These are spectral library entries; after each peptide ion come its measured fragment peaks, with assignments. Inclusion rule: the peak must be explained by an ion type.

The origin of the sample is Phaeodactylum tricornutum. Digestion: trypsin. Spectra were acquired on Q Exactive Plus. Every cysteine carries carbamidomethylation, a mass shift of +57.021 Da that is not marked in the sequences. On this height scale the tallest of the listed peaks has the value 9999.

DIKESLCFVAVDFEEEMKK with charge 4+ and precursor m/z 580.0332
	1055.47;9999 "y8"
	201.12;9403 "a2"
	219.15;6723 "int(FV-CO)"
	171.11;5966 "int(VA)"
	940.44;5385 "y7"
	1225.58;4755 "y10"
	793.37;4428 "y6"
	280.11;3969 "int(CF-CO)"
	247.14;3471 "int(FV)"
	573.29;3471 "b5"
	318.18;3200 "int(FVA)"
	1154.54;3193 "y9"
	286.14;3152 "int(AVD)"
	613.29;2815 "y10++"
	528.24;2678 "y8++"
	686.37;2666 "b6"
	458.26;2568 "a4"
	308.11;2356 "int(CF)"
	664.33;2181 "y5"
	406.25;2156 "y3"
	577.77;2149 "y9++"
	535.29;2143 "y4"
	275.21;2074 "y2"
	407.17;1777 "int(CFV)"
	486.26;1764 "b4"
	470.72;1640 "y7++"
	846.41;1637 "b7"
	468.25;1564 "b4-H2O"
	555.27;1520 "b5-H2O"
	260.14;1516 "int(MK)"
	259.09;1460 "int(EE)"
	215.10;1332 "int(VD)"
	668.36;1305 "b6-H2O"
	240.13;1248 "int(KE-H2O)"
	388.13;1238 "int(EEE)"
	662.83;1181 "y11++"
	229.12;1164 "b2"
	521.19;1048 "int(DFEE)"
	345.18;1019 "int(KES)"
	258.14;942 "int(KE)"
	993.48;869 "b8"
	187.11;864 "int(VD-CO)"
Conf.: near certain, 99%

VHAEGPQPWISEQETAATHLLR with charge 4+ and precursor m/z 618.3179
	175.12;9999 "y1"
	719.34;7599 "b7"
	494.23;6548 "b5"
	159.09;5664 "imm W"
	882.51;4918 "y8"
	237.13;4776 "b2"
	710.43;3872 "y6"
	781.47;3688 "y7"
	158.09;3124 "y1-NH3"
	288.20;3003 "y2"
	1011.56;2861 "y9"
	308.17;2672 "b3"
	1355.69;2465 "y12"
	639.39;2423 "y5"
	1139.62;2252 "y10"
	561.80;2121 "y10-NH3++"
	538.34;2031 "y4"
Conf.: near certain, 99%